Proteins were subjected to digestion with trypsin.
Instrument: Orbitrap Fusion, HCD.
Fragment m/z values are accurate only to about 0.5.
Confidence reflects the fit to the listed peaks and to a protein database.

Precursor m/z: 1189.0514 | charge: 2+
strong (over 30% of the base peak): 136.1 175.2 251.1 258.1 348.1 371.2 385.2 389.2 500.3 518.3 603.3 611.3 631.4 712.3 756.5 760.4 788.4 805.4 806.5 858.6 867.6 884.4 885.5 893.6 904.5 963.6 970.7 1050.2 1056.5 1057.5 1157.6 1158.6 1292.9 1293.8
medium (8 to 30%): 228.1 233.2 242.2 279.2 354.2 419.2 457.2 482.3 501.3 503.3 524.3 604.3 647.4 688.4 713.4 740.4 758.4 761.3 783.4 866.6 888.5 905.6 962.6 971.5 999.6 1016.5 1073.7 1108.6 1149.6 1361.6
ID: FLQELEQQGFTGDTATSYADR, 99%
Mods: none | Matched intensity: 44% | Observed mass: 2376.088 Da | Specificity: one end was not made by the enzyme
Assigned peaks: 136.1 = Y immonium, 175.2 = y1, 233.2 = a2, 371.2 = b3-H2O, 389.2 = b3, 500.3 = b4-H2O, 518.3 = b4, 524.3 = y4, 611.3 = y5, 631.4 = b5, 712.3 = y6, 760.4 = b6, 783.4 = y7, 884.4 = y8, 885.5 = y8 13C, 888.5 = b7, 999.6 = b8-NH3 or y9, 1016.5 = b8, 1056.5 = y10, 1057.5 = y10 13C, 1073.7 = b9, 1157.6 = y11, 1158.6 = y11 13C, 1361.6 = y13